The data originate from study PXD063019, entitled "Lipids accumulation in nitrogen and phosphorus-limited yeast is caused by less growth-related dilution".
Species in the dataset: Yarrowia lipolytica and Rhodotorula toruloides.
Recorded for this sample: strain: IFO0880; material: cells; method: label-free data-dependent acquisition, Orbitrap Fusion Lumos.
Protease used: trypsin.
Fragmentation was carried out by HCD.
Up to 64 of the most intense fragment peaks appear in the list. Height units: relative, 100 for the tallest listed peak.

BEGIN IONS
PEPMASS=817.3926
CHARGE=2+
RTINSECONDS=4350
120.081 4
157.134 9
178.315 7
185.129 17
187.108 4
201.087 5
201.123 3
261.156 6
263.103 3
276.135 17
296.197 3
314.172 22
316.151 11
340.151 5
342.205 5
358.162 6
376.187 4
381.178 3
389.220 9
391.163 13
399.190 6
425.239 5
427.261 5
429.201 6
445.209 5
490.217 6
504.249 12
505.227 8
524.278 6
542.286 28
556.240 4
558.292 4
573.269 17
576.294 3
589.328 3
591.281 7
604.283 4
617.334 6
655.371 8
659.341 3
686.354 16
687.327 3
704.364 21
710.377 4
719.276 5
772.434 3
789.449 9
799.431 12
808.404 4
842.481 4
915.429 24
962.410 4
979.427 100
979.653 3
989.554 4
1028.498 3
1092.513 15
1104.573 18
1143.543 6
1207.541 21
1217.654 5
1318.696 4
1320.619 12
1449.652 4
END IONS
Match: LAELDIPMM(ox)VEDNK (tentative); else LAELDIPM(ox)MVEDNK (tentative)
Precursor neutral mass: 1632.771 Da
Fragment matches for the leading candidate: y2 261.156, y3 376.187, y4 505.227, y8 979.427, y8^2 490.217, y9 1092.513, y10 1207.541, y11 1320.619, y12 1449.652, b2 185.129, b3 314.172, b4 427.261, b5 542.286, b6 655.371, y8-CH4SO 915.429, y8-NH3 962.410, y10-CH4SO 1143.543, b5-H2O 524.278, a2 157.134, precursor-H2O^2 808.404, int(AE) 201.087, int(ELD-H2O) 340.151, int(LDI) 342.205, int(ELD) 358.162, int(AELD) 429.201, int(PMM(ox)VED) 719.276
Further peaks fit a co-eluting peptide: DVTTIDFSSTILGHK, charge 2, m/z 817.42; its peaks: b3 316.151, y8 842.481, y10 1104.573, y11 1217.654